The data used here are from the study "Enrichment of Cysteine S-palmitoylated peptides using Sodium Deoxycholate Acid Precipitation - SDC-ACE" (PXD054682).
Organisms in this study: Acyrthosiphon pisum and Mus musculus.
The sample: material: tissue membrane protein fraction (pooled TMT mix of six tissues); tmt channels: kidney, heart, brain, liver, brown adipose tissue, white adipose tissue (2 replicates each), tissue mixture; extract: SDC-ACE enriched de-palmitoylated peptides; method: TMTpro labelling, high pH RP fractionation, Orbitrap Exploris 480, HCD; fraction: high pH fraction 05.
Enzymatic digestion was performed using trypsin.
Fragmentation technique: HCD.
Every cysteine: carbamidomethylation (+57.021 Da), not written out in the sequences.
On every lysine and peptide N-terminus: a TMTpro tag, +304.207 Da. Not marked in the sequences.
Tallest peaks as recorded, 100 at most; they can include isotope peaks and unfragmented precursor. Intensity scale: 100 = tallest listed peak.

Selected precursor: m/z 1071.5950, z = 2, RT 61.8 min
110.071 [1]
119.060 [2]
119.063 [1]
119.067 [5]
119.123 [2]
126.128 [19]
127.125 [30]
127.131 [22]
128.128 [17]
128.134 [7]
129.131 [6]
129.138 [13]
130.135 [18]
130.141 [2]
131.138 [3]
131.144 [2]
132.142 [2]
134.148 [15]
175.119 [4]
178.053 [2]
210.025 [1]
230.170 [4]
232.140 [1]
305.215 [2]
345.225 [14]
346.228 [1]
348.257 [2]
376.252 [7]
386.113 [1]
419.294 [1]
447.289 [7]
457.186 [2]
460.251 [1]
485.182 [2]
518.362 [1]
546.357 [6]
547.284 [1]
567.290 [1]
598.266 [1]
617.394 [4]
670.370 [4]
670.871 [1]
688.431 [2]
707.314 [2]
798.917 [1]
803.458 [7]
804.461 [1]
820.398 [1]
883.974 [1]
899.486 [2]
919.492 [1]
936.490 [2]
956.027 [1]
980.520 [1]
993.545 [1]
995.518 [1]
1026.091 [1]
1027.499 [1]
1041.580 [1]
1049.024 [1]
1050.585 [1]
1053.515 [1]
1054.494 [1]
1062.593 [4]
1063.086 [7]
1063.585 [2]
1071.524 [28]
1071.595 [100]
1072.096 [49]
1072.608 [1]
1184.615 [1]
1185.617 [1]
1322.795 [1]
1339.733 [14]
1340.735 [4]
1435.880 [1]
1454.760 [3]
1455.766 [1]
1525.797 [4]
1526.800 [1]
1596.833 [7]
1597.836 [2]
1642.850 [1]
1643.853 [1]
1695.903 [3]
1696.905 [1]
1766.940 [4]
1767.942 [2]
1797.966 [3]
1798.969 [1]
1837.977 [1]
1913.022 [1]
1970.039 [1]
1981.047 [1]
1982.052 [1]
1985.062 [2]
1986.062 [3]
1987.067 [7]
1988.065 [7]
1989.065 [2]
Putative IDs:
1. AAVAADSKICSDIGR (99%)
PTMs: only the fixed ones
Bond coverage: 13 of 14
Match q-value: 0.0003
From protein: Glutathione hydrolase 5 proenzyme (Ggt5, Q9Z2A9)
Residues whose order the peaks leave open: S7-K8
Ion assignments: y(1) at 175.119, y(2) at 232.140, y(3) at 345.225, y(4) at 460.251, y(5) at 547.284, y(6) at 707.314, y(7) at 820.398, y(9) at 1339.733, y(9)^2+ at 670.370, y(10) at 1454.760, y(11) at 1525.797, y(12) at 1596.833, y(12)^2+ at 798.917, y(13) at 1695.903, y(14) at 1766.940, y(14)^2+ at 883.974, b(1) at 376.252, b(2) at 447.289, b(3) at 546.357, b(4) at 617.394, b(5) at 688.431, b(6) at 803.458, b(8) at 1322.795, b(9) at 1435.880, b(12) at 1797.966, b(12)^2+ at 899.486, b(13)^2+ at 956.027, a(1) at 348.257, a(2) at 419.294, a(3) at 518.362, parent-18^2+ at 1062.593, parent-17^2+ at 1063.086, parent^2+ at 1071.595, cleaved tag at 305.215, reporter ion at 126.128, reporter ion at 127.125, reporter ion at 127.131, reporter ion at 128.128, reporter ion at 128.134, reporter ion at 129.131, reporter ion at 129.138, reporter ion at 130.135, reporter ion at 130.141, reporter ion at 131.138, reporter ion at 131.144, reporter ion at 132.142, reporter ion at 134.148, y(3) 13C at 346.228, y(9)^2+ 13C at 670.871, b(6) 13C at 804.461, parent-17^2+ 13C at 1063.585, parent^2+ 13C at 1072.096, y(9) 13C at 1340.735, y(10) 13C at 1455.766, y(11) 13C at 1526.800, y(12) 13C at 1597.836, y(13) 13C at 1696.905, y(14) 13C at 1767.942, b(12) 13C at 1798.969